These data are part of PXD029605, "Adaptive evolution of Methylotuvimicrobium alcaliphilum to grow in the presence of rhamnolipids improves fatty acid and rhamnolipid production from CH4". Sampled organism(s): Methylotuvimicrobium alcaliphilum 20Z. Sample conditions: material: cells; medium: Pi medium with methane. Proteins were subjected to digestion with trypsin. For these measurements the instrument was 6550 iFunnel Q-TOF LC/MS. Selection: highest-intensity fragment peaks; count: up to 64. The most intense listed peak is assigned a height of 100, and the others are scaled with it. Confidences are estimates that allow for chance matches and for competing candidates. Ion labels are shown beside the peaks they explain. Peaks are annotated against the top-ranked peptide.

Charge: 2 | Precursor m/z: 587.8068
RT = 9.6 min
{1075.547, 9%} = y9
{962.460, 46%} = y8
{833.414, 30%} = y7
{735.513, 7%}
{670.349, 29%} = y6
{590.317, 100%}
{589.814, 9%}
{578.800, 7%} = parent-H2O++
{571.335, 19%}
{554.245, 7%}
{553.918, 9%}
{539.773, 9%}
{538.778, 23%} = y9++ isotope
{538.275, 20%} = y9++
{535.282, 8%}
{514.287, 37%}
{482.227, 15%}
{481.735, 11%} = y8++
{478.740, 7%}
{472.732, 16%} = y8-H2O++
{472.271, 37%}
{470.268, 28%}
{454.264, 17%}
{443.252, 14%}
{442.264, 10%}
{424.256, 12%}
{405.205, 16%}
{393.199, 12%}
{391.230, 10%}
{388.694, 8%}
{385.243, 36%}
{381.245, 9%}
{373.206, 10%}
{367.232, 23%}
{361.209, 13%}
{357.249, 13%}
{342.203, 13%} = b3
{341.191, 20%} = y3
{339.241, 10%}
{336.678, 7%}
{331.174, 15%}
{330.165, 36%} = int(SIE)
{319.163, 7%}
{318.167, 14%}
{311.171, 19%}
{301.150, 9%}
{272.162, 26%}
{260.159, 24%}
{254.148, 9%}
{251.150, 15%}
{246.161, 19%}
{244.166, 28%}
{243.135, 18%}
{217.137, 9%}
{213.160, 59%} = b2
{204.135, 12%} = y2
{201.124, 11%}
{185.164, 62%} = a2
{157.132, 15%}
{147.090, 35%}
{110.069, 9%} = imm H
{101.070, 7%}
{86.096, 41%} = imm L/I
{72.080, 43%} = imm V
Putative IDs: {"VLEYSIEHGK": "99%"}
Modified residues: none
Molecular formula: C53H83N13O17
Explained intensity: 38%
Bond coverage: 6 of 9
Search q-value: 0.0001
Taxon: Methylotuvimicrobium alcaliphilum